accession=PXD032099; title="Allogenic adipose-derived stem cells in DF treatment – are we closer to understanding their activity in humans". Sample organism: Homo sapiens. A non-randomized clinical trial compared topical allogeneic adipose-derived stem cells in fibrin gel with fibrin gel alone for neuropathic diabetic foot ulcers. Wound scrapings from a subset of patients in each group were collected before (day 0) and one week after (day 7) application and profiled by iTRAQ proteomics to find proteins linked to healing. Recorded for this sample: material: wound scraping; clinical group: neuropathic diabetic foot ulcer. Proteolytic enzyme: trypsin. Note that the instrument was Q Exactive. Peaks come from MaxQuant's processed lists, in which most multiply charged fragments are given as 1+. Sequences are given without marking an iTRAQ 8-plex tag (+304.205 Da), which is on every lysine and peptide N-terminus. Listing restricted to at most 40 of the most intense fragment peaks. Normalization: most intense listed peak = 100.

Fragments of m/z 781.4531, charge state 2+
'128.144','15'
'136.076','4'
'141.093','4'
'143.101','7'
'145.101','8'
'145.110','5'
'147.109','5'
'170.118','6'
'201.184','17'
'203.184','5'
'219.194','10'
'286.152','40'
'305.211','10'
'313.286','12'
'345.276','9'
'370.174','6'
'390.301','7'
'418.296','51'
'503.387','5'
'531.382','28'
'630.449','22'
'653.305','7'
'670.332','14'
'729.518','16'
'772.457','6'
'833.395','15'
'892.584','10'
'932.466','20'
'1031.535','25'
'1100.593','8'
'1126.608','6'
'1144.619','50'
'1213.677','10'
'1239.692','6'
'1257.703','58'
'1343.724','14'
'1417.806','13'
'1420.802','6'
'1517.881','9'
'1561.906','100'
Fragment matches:
286.152: y2 +Q[Ammonia-loss]R
670.332: y5 +PWT
833.395: y6 +Y
932.466: y7 +V
1031.535: y8 +V
1144.619: y9 +L
418.296: b1 +L
531.382: b2 +L
630.449: b3 +V
729.518: b4 +V
892.584: b5 +Y
370.174: y3-NH3
653.305: y5-NH3
1126.608: y9-H2O
390.301: a1
503.387: a2
772.457: parent-H2O 2+
1561.906: parent
136.076: Y immonium
305.211: intact tag
Interpretation: LLVVYPWTQ[Ammonia-loss]R - 0.70; alternatively something else - 0.30